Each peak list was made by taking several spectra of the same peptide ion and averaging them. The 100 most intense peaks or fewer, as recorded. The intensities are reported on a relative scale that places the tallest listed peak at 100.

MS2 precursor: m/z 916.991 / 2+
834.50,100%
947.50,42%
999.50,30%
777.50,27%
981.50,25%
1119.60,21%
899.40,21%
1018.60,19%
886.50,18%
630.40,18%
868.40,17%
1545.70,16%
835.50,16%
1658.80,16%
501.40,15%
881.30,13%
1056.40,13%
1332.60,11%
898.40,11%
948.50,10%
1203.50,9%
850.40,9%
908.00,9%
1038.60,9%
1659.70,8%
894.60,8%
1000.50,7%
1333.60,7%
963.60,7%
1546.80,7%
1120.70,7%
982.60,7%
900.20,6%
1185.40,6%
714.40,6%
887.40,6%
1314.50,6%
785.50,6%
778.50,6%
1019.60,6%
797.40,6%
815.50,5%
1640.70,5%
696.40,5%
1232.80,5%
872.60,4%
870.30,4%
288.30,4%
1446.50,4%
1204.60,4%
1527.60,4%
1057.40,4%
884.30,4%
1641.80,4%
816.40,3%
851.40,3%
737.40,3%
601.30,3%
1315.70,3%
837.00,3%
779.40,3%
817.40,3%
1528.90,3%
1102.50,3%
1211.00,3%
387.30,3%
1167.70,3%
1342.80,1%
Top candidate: AALDETLTALGFENVIR
Confidence: firm, 99%
Chemical formula: C81H133N21O27 | Calculated monoisotopic mass: 1831.9680 Da | Explained intensity: 81% | Cleavages seen: 12 of 16 | Residues the ladder does not order: A2-T6
What each peak is: 288.30 (y2 +IR), 387.30 (y3 +V), 501.40 (y4 +N), 630.40 (y5 +E), 777.50 (y6 +F), 834.50 (y7 +G), 947.50 (y8 +L), 1018.60 (y9 +A), 1119.60 (y10 +T), 1232.80 (y11 +L), 881.30 (y16^2), 601.30 (b6), 714.40 (b7 +L), 815.50 (b8 +T), 886.50 (b9 +A), 999.50 (b10 +L), 1056.40 (b11 +G), 1203.50 (b12 +F), 1332.60 (b13 +E), 1446.50 (b14 +N), 1545.70 (b15 +V), 1658.80 (b16 +I), 1102.50 (y10-NH3), 696.40 (b7-H2O), 797.40 (b8-H2O), 868.40 (b9-H2O), 981.50 (b10-H2O), 1038.60 (b11-H2O), 1314.50 (b13-H2O), 1527.60 (b15-H2O), 1528.90 (b15-NH3), 1640.70 (b16-H2O), 908.00 (precursor-H2O^2), 778.50 (y6 13C), 835.50 (y7 13C), 887.40 (b9 13C), 948.50 (y8 13C), 982.60 (b10-H2O 13C), 1019.60 (y9 13C), 1057.40 (b11 13C), 1120.70 (y10 13C), 1204.60 (b12 13C), 1546.80 (b15 13C), 1659.70 (b16 13C)

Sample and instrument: organism=Schizosaccharomyces pombe. MS/MS fragmentation: CID. MS2 resolution: low (0.5 m/z tolerance).